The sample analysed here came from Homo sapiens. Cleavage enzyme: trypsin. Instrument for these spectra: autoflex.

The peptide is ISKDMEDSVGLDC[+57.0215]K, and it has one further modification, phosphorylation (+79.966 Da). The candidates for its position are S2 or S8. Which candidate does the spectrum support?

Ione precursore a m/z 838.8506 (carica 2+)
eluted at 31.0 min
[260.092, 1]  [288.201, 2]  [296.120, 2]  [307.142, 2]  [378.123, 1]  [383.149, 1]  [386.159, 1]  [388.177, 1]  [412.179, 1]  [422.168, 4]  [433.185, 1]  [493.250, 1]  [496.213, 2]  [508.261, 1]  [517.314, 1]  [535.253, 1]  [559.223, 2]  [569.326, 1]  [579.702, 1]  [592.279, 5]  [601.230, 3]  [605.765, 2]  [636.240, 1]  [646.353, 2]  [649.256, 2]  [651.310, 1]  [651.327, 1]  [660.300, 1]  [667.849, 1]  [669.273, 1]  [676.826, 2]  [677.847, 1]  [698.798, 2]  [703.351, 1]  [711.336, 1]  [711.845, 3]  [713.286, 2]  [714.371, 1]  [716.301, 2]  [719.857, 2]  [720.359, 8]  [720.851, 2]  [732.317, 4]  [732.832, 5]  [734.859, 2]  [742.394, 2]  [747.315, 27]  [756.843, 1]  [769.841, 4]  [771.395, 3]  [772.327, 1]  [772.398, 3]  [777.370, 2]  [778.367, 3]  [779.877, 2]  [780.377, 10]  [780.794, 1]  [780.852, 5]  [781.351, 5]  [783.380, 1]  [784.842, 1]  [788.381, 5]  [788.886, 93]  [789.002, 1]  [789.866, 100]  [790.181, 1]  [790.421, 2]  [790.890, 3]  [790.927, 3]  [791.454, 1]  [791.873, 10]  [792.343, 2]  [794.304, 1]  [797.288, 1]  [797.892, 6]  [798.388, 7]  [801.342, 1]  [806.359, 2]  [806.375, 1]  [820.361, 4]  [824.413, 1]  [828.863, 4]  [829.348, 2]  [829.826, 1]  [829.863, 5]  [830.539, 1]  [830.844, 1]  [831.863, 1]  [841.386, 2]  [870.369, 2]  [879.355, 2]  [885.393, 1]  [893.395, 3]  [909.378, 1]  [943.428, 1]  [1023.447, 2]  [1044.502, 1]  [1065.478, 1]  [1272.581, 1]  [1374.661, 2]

The ions y12^2 at 698.798, y7 at 778.367 and y8 at 893.395 fit S2 and not S8. It sits on S2: IS[+79.9663]KDMEDSVGLDC[+57.0215]K.

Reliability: confident, 98%
Labelled peaks: y2 (307.142), y3 (422.168), y4 (535.253), y5 (592.279), y12^2 (698.798), y7 (778.367), p-H3PO4^2 (789.866), b7-H3PO4 (801.342), p-H2O^2 (829.826), y8 (893.395), b12-H3PO4 (1272.581)